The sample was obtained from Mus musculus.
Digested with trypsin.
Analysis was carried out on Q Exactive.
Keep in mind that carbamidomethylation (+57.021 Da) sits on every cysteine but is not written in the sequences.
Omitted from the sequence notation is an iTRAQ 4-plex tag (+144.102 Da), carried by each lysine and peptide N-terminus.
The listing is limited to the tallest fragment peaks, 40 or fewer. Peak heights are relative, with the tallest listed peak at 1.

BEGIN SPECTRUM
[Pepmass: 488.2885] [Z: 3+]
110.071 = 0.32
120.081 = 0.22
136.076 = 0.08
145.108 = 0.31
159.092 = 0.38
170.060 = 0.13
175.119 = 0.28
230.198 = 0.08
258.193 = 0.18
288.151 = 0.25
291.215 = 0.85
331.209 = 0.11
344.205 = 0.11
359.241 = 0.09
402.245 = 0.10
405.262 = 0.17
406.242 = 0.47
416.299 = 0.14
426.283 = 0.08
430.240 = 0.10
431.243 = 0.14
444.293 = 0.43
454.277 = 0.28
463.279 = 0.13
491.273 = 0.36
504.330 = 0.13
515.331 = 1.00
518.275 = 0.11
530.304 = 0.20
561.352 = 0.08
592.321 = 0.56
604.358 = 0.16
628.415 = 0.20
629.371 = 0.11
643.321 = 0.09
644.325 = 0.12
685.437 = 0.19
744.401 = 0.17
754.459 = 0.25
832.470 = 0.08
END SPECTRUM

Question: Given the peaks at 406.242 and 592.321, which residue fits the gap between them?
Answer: gap=186.079; residue=tryptophan (W); residue mass=186.079

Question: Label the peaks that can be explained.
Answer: intact tag = 145.11 | imm. W = 159.09 | y3-NH3++ = 288.15 | y1 = 291.22 | b2 = 331.21 | y2 = 406.24 | a3 = 416.30 | b3-H2O = 426.28 | b3 = 444.29 | b4 = 515.33 | y3 = 592.32 | b5 = 628.42 | b6 = 685.44 | b7-H2O = 754.46

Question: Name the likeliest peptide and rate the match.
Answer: VSLALGSVWDK
Probability: 0.99

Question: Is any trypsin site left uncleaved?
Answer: The peptide contains none.